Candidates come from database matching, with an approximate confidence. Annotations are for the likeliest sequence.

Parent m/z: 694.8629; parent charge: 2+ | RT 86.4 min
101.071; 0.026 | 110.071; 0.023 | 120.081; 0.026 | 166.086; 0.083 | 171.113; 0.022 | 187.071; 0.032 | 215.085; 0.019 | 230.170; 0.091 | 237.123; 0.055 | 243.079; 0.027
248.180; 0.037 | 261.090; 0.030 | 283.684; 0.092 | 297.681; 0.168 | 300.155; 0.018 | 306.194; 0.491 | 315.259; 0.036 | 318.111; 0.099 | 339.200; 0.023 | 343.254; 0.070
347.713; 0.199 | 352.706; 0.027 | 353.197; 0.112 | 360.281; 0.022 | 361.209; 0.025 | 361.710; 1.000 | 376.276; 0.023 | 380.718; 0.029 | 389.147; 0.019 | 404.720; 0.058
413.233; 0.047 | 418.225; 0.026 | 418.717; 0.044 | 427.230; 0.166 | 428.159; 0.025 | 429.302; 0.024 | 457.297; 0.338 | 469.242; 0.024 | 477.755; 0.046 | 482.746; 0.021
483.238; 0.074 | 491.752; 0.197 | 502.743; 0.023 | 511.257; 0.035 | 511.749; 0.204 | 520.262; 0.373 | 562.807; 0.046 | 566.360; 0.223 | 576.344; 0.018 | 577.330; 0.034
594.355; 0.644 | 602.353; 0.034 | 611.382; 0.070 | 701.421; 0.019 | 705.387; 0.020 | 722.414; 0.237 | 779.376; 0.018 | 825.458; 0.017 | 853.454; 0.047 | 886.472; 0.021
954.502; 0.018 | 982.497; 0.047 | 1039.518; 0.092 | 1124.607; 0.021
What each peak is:
  101.071 imm. Q
  110.071 imm. H
  120.081 imm. F
  166.086 y1
  171.113 int. GL
  187.071 int. EG
  230.170 cleaved tag
  237.123 y2
  243.079 int. ME-H2O
  261.090 int. ME
  300.155 int. EGL
  315.259 a1
  318.111 int. MEG
  343.254 b1
  389.147 int. QME
  418.225 b5-H2O++
  418.717 b5-NH3++
  427.230 b5++
  429.302 a2
  457.297 b2
  482.746 b6-H2O++
  483.238 b6-NH3++
  491.752 b6++
  511.257 b7-H2O++
  511.749 b7-NH3++
  520.262 b7++
  566.360 a3
  576.344 b3-H2O
  577.330 b3-NH3
  594.355 b3
  705.387 b4-NH3
  722.414 b4
  825.458 a5
  853.454 b5
  954.502 a6
  982.497 b6
  1039.518 b7
Interpretation: [TMT6plex]-LNHQMEGLAF
Confidence: firm
Elemental formula: C59[13C]4H98N15[15N]O17S
Error: -0.6 ppm
Explained intensity: 57%
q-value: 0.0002
Protein: Apolipoprotein A-IV (Apoa4, P06728)
Position in protein: 234-243
Taxon: Mus musculus
Precursor neutral mass: 1387.711 Da
Cleavage: one end was not made by the enzyme

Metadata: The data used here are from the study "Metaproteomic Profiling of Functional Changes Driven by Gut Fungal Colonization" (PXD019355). The analysed material came from Mus musculus. Conditions of this sample: material: jejunal tissue. The protease here was trypsin. Setup: Orbitrap Fusion Lumos, HCD.